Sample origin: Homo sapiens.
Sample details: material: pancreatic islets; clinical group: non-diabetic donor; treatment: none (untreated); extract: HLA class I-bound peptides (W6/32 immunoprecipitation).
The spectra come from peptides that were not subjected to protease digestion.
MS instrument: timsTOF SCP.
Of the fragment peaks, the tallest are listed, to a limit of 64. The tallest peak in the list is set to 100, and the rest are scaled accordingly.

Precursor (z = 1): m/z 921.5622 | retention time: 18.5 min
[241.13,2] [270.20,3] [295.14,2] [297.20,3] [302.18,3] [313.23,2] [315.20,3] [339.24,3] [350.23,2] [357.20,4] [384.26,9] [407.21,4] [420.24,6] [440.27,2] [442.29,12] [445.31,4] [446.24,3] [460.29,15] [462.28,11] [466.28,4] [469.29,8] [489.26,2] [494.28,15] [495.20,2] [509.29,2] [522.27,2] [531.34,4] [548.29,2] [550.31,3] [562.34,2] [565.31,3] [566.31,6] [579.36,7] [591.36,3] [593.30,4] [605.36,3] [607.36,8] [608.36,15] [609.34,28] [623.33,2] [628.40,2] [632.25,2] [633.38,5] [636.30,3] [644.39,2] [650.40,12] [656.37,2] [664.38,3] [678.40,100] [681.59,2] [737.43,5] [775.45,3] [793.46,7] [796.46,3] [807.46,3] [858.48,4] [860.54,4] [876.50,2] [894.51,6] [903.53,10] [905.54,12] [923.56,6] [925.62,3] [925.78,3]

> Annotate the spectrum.
| m/z | ion |
|---|---|
| 315.20 | y3 |
| 462.28 | y4 |
| 609.34 | y5 |
| 737.43 | y6 |
| 313.23 | b3 |
| 460.29 | b4 |
| 607.36 | b5 |
| 678.40 | b6 |
| 775.45 | b7 |
| 442.29 | b4-H2O |
| 579.36 | a5 |
| 650.40 | a6 |
| 295.14 | int(FF) |
| 494.28 | int(AKFF) |

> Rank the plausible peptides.
LAKFFAPK [very high, 99%]

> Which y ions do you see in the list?
y3, y4, y5 and y6.